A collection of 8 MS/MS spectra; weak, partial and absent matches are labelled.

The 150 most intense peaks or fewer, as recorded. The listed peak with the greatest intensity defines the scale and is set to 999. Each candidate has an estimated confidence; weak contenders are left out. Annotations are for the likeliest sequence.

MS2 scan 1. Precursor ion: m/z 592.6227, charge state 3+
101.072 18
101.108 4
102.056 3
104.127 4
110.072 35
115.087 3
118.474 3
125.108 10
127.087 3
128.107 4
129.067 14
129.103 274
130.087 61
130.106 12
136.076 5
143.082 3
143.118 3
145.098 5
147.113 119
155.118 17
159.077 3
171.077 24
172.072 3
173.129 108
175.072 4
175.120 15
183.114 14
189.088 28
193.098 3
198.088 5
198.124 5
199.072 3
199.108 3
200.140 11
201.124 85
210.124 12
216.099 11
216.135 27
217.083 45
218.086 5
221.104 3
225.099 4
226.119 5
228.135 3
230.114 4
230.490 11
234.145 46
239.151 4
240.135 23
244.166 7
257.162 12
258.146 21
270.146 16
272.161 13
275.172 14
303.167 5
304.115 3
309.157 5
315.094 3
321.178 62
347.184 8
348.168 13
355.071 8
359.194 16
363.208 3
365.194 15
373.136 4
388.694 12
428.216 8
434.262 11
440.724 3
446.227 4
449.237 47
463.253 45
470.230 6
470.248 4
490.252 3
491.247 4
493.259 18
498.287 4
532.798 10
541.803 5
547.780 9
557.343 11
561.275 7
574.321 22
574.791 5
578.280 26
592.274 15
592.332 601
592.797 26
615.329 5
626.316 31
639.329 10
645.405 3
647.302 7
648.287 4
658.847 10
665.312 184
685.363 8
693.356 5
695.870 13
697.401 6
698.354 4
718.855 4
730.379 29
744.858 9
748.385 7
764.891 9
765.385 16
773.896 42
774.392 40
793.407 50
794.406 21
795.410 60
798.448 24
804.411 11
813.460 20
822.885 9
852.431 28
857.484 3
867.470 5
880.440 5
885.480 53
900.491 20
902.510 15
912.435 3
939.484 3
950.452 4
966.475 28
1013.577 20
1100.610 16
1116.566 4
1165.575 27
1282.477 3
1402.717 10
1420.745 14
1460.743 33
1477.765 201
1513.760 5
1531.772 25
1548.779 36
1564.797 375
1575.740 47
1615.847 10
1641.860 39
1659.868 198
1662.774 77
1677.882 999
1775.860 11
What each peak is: imm Q = 101.07 | imm K = 101.11 | imm E = 102.06 | y1-H2O = 129.10 | y1-NH3 = 130.09 | y1-H2O 13C = 130.11 | y1 = 147.11 | a2 = 173.13 | b2-H2O = 183.11 | b2 = 201.12 | y2-H2O = 257.16 | y2-NH3 = 258.15 | b3-H2O = 270.15 | y2 = 275.17 | int SKS = 303.17 | int SES = 304.12 | y7-NH3^2 = 388.69 | y8^2 = 440.72 | y4 = 449.24 | y9^2 = 491.25 | b5 = 557.34 | y11-H3PO4^2 = 561.28 | y5 = 578.28 | b12-H3PO4^2 = 615.33 | y12-H3PO4^2 = 639.33 | y6-H2O = 647.30 | y6-NH3 = 648.29 | b13-H3PO4^2 = 658.85 | y6 = 665.31 | y13-H3PO4^2 = 695.87 | b7-H3PO4 = 697.40 | y13^2 = 744.86 | y7 = 793.41 | y7 13C = 794.41 | b8-H3PO4 = 798.45 | y15-H2O^2 = 822.89 | y8 = 880.44 | b9-H3PO4 = 885.48 | b10-H3PO4 = 1013.58 | b11-H3PO4 = 1100.61 | y14-H3PO4 = 1477.77 | b15-H3PO4 = 1531.77 | y15-H3PO4 = 1564.80 | y14 = 1575.74 | y15 = 1662.77 | precursor = 1775.86
Hits:
1) LSSLRAS(ph)TSKSESSQK, tentative, 60%
2) LSSLRASTS(ph)KSESSQK, speculative, 20%
3) LSSLRAST(ph)SKSESSQK, speculative, 15%
The fragments leave the site open.
Taxon: Mus musculus

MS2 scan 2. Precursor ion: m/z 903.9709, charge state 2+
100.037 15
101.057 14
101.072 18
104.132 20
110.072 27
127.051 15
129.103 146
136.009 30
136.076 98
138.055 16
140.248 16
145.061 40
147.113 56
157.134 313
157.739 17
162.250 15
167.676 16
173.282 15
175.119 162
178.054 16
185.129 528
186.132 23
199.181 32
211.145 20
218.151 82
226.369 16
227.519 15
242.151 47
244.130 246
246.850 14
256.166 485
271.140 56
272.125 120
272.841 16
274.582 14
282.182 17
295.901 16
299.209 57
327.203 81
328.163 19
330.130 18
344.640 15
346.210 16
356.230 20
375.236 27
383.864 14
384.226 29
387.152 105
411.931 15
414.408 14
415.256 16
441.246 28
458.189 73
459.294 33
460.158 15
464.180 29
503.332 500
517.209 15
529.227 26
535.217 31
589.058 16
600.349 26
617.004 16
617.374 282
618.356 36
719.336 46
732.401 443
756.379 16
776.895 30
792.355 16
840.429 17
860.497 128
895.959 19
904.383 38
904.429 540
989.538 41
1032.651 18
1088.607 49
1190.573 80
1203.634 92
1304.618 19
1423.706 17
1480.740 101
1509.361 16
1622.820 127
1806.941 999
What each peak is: y1-H2O = 129.10 | imm Y = 136.08 | y1 = 147.11 | a2 = 157.13 | b2 = 185.13 | b2 13C = 186.13 | b3 = 256.17 | a4 = 299.21 | b4 = 327.20 | a5 = 356.23 | b5 = 384.23 | b6 = 441.25 | y4 = 503.33 | y5-H2O = 600.35 | y5 = 618.36 | b8 = 719.34 | y6 = 732.40 | y7 = 860.50 | y8 = 989.54 | y9 = 1088.61 | y10 = 1203.63 | b13 = 1304.62 | y13 = 1480.74 | y15 = 1622.82 | precursor = 1806.94
Hits:
1) ALAAGGYDVEKNN(deam)SRIK, tentative, 55%
2) ALAAGGYDVEKN(deam)NSRIK, tentative, 45%
The fragments leave the site open.

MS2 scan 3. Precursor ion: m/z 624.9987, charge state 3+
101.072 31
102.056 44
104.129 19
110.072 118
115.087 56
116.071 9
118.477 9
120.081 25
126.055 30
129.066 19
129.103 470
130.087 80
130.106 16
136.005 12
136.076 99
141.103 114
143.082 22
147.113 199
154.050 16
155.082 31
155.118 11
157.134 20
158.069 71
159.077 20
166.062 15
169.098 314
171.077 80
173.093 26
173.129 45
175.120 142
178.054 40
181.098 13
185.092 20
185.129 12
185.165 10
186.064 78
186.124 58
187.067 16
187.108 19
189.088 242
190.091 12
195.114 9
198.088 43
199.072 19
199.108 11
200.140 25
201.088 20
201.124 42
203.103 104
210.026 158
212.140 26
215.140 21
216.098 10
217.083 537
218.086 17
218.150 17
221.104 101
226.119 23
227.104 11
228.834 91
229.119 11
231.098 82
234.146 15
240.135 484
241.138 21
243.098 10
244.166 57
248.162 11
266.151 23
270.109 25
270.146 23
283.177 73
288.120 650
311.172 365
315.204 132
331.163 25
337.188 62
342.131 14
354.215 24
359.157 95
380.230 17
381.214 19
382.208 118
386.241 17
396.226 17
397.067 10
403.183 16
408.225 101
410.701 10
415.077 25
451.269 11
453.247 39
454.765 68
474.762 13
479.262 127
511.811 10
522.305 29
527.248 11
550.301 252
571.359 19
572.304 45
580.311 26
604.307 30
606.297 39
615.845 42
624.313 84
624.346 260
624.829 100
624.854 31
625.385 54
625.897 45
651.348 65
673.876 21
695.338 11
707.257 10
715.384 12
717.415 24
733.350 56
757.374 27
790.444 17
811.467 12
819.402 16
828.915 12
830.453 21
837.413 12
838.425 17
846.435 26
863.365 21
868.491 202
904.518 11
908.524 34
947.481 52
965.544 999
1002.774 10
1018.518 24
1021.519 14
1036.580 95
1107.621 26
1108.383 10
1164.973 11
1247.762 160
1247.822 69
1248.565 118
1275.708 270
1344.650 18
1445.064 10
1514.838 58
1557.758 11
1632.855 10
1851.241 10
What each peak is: imm E = 102.06 | int AA-CO = 115.09 | y1-H2O = 129.10 | y1-NH3 = 130.09 | y1-H2O 13C = 130.11 | int AP-CO = 141.10 | int AA = 143.08 | y1 = 147.11 | int AP = 169.10 | int EA-CO = 173.09 | a2 = 189.09 | a2 13C = 190.09 | int PP = 195.11 | b2-H2O = 199.07 | y2-H2O = 200.14 | int EA = 201.09 | y2-NH3 = 201.12 | b2 = 217.08 | b2 13C = 218.09 | y2 = 218.15 | int AAP = 240.14 | int AAP 13C = 241.14 | int APP = 266.15 | b3-H2O = 270.11 | b3 = 288.12 | int AAPA = 311.17 | y3 = 315.20 | a4 = 331.16 | int PAAP = 337.19 | int K(cam)AP = 354.22 | b4 = 359.16 | y4 = 386.24 | int PAAPA = 408.23 | y9-NH3^2 = 474.76 | int PAAPAA = 479.26 | b6 = 527.25 | y5 = 571.36 | int PPAEK(cam) = 580.31 | int PPAEK(cam)A = 651.35 | y14^2 = 673.88 | b8 = 695.34 | b10-H2O = 819.40 | b10 = 837.41 | y8 = 868.49 | y9 = 965.54 | y10 = 1036.58 | y11 = 1107.62 | y13 = 1275.71 | y16 = 1514.84
Hits:
1) SEAAPAAPAAAPPAEK(cam)APAK, fair, 70%

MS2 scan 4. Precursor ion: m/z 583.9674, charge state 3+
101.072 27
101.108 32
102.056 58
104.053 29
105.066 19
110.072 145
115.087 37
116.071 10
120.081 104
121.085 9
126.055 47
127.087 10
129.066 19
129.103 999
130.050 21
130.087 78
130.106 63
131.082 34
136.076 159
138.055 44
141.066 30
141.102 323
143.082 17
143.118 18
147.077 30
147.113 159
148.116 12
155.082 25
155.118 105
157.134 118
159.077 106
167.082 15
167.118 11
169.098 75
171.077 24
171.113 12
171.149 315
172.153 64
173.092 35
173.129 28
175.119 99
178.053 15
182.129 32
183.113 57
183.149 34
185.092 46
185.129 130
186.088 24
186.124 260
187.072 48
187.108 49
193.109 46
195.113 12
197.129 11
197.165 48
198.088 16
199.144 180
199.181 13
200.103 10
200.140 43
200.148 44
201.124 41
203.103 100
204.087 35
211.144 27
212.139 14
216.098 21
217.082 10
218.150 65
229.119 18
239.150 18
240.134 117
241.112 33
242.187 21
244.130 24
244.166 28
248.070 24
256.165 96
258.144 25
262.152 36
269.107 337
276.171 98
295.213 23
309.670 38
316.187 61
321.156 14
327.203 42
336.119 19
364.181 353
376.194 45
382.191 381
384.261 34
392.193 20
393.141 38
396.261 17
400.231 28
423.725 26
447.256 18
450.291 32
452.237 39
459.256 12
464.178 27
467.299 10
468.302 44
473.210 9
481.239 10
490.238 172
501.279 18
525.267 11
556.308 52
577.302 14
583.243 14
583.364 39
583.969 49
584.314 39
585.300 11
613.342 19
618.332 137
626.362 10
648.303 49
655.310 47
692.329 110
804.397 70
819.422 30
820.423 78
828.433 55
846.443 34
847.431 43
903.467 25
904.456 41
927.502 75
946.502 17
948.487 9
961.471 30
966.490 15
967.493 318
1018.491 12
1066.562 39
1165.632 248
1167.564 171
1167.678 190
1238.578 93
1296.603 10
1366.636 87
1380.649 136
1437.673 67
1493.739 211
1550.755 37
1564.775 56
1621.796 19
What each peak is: a1 = 101.11 | imm Y = 136.08 | y1 = 175.12 | b2-H2O = 182.13 | b2-NH3 = 183.11 | b2 = 200.14 | y2 = 262.15 | b7-H2O^2 = 276.17 | b3-H2O = 295.21 | y5^2 = 309.67 | y3 = 376.19 | b4 = 384.26 | y7^2 = 452.24 | y4-NH3 = 473.21 | y4 = 490.24 | precursor^3 = 583.97 | y5 = 618.33 | y11^2 = 648.30 | y6 = 804.40 | b9 = 847.43 | y7 = 903.47 | b10 = 946.50 | y8 = 1018.49 | y10 = 1238.58 | y12 = 1366.64 | y13 = 1437.67 | y14 = 1550.76 | y15 = 1621.80
Hits:
1) KALAAGGYDVE(cam)KNNSR, fair, 70%

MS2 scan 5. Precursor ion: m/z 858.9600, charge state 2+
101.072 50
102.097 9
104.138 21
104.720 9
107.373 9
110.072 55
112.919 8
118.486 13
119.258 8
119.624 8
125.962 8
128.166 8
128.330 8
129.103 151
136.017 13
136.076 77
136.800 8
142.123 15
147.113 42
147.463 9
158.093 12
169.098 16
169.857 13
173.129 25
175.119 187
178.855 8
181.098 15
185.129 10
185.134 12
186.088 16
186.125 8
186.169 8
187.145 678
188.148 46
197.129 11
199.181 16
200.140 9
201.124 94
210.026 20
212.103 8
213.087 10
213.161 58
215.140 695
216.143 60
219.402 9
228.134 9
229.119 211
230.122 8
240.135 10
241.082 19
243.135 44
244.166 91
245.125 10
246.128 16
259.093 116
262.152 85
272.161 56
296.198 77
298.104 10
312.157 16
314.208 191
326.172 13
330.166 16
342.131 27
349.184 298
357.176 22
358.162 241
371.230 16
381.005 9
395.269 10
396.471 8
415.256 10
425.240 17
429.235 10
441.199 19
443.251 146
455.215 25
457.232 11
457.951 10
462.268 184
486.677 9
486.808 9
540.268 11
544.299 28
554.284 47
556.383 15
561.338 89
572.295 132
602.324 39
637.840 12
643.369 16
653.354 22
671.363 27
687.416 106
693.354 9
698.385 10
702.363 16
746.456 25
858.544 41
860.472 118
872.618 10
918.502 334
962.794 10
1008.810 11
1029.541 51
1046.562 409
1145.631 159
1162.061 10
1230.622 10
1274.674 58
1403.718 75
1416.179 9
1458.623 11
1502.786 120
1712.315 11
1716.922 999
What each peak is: imm Q = 101.07 | y1-NH3 = 158.09 | int IS-CO = 173.13 | y1 = 175.12 | int GK = 186.13 | a2 = 187.15 | a2 13C = 188.15 | b2-H2O = 197.13 | int VQ-CO = 200.14 | int IS = 201.12 | int IV = 213.16 | b2 = 215.14 | b2 13C = 216.14 | int VQ = 228.13 | int VE = 229.12 | int VE 13C = 230.12 | int EE-H2O = 241.08 | y2-NH3 = 245.13 | int EE = 259.09 | y2 = 262.15 | b3-H2O = 296.20 | b3 = 314.21 | y3 = 349.18 | int EVQ = 357.18 | int VEE = 358.16 | a4 = 415.26 | b4-H2O = 425.24 | b4 = 443.25 | int VEEV = 457.23 | y4 = 462.27 | a5 = 544.30 | b5-H2O = 554.28 | y5 = 561.34 | b5 = 572.30 | y11^2 = 637.84 | a6 = 643.37 | b6-H2O = 653.35 | b6 = 671.36 | y12-H2O^2 = 693.35 | y12^2 = 702.36 | y7 = 746.46 | y8 = 918.50 | y9-NH3 = 1029.54 | y9 = 1046.56 | y10 = 1145.63 | y11 = 1274.67 | y12 = 1403.72 | y13 = 1502.79 | precursor = 1716.92
Hits:
1) TIVEEVQD(cam)GKVISSR, tentative, 40%
2) TIVEEVQDGK(cam)VISSR, speculative, 35%
The fragments leave the site open.

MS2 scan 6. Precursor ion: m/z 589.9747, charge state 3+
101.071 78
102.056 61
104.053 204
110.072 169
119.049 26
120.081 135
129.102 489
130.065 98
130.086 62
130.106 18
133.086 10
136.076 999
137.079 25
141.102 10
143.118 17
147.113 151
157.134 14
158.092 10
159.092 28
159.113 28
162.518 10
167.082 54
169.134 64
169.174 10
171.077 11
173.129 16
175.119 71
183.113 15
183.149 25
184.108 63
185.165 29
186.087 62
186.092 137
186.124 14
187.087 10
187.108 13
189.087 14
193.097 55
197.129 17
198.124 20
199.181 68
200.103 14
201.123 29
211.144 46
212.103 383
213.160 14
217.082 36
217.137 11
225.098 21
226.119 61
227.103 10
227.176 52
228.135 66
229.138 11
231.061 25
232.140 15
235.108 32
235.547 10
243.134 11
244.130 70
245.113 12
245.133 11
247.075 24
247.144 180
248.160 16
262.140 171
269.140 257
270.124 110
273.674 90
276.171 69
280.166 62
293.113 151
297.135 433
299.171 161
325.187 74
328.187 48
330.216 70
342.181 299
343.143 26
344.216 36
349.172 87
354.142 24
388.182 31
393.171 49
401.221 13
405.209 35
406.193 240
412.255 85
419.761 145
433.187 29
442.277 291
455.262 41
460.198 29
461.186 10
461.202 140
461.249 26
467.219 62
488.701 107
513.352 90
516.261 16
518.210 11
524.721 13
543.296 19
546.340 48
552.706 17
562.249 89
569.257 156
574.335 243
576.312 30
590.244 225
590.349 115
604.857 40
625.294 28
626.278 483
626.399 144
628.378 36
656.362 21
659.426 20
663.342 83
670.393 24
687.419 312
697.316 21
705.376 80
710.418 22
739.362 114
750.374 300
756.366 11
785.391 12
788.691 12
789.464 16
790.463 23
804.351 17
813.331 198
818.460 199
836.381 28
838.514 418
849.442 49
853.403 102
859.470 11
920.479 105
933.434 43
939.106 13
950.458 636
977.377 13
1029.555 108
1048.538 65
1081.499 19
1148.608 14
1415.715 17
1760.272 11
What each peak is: imm Q = 101.07 | imm M = 104.05 | imm F = 120.08 | y1-H2O = 129.10 | y1-NH3 = 130.09 | y1-H2O 13C = 130.11 | imm Y = 136.08 | imm Y 13C = 137.08 | y1 = 147.11 | b3-H2O^2 = 158.09 | y2-H2O = 244.13 | y2-NH3 = 245.11 | y2-H2O 13C = 245.13 | y2 = 262.14 | b2 = 276.17 | int GQI = 299.17 | int PNI = 325.19 | int MPN = 343.14 | b6^2 = 344.22 | y3 = 349.17 | y4-H2O = 388.18 | b7-NH3^2 = 401.22 | y4 = 406.19 | int GQIL = 412.26 | b4 = 461.25 | y9-NH3^2 = 467.22 | a5 = 546.34 | y5 = 569.26 | b5 = 574.34 | y6 = 626.28 | a6 = 659.43 | b6-NH3 = 670.39 | b6 = 687.42 | y7 = 739.36 | a7 = 790.46 | b7 = 818.46 | y8-NH3 = 836.38 | y8 = 853.40 | y9-NH3 = 933.43 | y9 = 950.46 | b9 = 1029.56 | y10 = 1081.50
Hits:
1) FKGQILMPNIGYGSN(deam)K, firm, 99%
Cleavages seen: 13 of 15; Taxon: Mus musculus

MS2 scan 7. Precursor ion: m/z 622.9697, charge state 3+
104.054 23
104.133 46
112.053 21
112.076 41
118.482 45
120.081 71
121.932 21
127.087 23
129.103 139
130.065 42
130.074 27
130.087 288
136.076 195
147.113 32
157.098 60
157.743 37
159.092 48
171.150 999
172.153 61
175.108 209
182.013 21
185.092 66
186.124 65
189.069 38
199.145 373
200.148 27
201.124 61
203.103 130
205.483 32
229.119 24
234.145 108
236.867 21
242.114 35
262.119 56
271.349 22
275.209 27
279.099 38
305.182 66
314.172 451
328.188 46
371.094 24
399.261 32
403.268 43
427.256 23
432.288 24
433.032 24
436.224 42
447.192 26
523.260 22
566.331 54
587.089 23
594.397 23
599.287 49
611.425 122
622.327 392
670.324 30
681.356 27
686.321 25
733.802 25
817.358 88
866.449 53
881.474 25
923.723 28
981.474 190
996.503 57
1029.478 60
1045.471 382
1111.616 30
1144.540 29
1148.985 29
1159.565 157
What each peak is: imm M = 104.05 | imm F = 120.08 | y1-H2O = 129.10 | y1-NH3 = 130.09 | imm Y = 136.08 | y1 = 147.11 | a2 = 175.11 | b2-H2O = 185.09 | b2 = 203.10 | b3-H2O = 242.11 | int GFG = 262.12 | y3 = 403.27 | y4 = 566.33 | y5 = 681.36 | y7 = 881.47 | y8 = 996.50 | y9 = 1159.57
Hits:
1) TTGFGMIYDSLDYAK(cam)K, tentative, 55%

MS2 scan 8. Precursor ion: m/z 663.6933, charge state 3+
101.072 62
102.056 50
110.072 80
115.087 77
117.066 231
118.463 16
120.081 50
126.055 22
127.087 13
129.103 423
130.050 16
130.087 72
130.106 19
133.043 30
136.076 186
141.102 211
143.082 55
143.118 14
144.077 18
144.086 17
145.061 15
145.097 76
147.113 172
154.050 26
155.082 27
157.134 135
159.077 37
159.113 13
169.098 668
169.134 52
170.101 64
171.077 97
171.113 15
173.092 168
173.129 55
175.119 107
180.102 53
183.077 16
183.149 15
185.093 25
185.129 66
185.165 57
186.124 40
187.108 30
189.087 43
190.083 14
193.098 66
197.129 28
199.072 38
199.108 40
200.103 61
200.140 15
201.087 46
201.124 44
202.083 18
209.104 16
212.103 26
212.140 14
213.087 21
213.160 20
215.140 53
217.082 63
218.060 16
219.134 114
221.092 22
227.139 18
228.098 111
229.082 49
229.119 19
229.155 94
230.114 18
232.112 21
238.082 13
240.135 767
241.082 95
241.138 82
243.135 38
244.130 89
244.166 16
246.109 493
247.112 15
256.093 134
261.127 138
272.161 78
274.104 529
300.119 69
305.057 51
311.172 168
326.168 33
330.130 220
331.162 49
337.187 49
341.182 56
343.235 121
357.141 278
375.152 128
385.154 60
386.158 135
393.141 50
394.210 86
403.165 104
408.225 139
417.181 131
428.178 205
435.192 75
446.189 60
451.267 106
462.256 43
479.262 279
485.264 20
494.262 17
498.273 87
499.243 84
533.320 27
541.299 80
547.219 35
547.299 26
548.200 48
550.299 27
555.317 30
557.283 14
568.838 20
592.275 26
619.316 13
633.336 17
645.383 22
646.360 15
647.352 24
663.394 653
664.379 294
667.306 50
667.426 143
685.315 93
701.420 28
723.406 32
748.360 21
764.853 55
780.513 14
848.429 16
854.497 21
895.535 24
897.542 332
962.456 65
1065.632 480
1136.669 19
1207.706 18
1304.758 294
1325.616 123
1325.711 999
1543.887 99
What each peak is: imm E = 102.06 | a1 = 117.07 | y1-H2O = 129.10 | y1-NH3 = 130.09 | y1-H2O 13C = 130.11 | b1 = 145.06 | y1 = 147.11 | y2-NH3 = 229.16 | int APA = 240.14 | int APA 13C = 241.14 | a2 = 246.11 | a2 13C = 247.11 | b2-H2O = 256.09 | b2 = 274.10 | int APAA = 311.17 | int PAAP = 337.19 | int TAPA = 341.18 | y3 = 343.24 | b3-H2O = 357.14 | b3 = 375.15 | int PAAPA = 408.23 | b4-H2O = 428.18 | b4 = 446.19 | int PAAPAA = 479.26 | int PAPVE = 494.26 | y10^2 = 533.32 | int PVEKT = 555.32 | y11^2 = 568.84 | b7-H2O = 667.31 | b7 = 685.32 | y6 = 701.42 | y8 = 897.54 | y10 = 1065.63 | y11 = 1136.67 | y12 = 1207.71 | y13 = 1304.76 | y16 = 1543.89
Hits:
1) (cam)-SETAPAAPAAPAPVEKTPVK, speculative, 25%
2) SE(cam)TAPAAPAAPAPVEKTPVK, speculative, 15%
The fragments leave the site open.

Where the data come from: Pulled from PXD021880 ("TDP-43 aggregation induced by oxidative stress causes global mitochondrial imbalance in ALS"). The sample analysed here came from Mus musculus. Enzyme used for proteolysis: trypsin. Instrument | Q Exactive HF. Fragment peaks have been charge-reduced to 1+ wherever their charge could be determined.